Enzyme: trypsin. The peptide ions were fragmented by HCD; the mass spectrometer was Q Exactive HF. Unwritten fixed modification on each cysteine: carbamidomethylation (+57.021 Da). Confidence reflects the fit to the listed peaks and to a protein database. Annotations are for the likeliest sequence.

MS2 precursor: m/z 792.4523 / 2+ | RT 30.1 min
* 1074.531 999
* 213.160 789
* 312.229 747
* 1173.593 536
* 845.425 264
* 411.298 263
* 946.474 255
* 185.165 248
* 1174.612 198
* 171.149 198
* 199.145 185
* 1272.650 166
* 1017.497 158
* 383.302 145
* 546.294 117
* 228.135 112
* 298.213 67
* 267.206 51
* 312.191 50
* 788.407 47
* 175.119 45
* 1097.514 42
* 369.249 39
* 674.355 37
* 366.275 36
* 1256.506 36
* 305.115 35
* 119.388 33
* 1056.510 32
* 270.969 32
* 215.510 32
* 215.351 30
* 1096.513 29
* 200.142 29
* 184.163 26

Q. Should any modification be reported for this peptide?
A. No, there is none to report.

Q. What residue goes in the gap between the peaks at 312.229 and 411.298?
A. Here the gap is 99.069, a match for valine (V) with its residue mass of 99.068.

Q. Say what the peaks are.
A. 175.119 = y1 | 546.294 = y6 | 674.355 = y7 | 788.407 = y8 | 845.425 = y9 | 946.474 = y10 | 1017.497 = y11 | 1074.531 = y12 | 1173.593 = y13 | 1272.650 = y14 | 213.160 = b2 | 312.229 = b3 | 411.298 = b4 | 1056.510 = y12-H2O | 185.165 = a2 | 383.302 = a4 | 171.149 = int. VV-CO | 199.145 = int. VV | 228.135 = int. VGA | 298.213 = int. VVV

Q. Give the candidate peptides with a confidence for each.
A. {"LVVVVGATGNQGGSVAR": 0.99}

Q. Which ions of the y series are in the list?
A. y1, y6, y7, y8, y9, y10, y11, y12, y13 and y14.

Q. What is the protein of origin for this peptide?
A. NmrA-like domain-containing protein (SMACR_07463, A0A8S8ZD97), residues 7 to 23.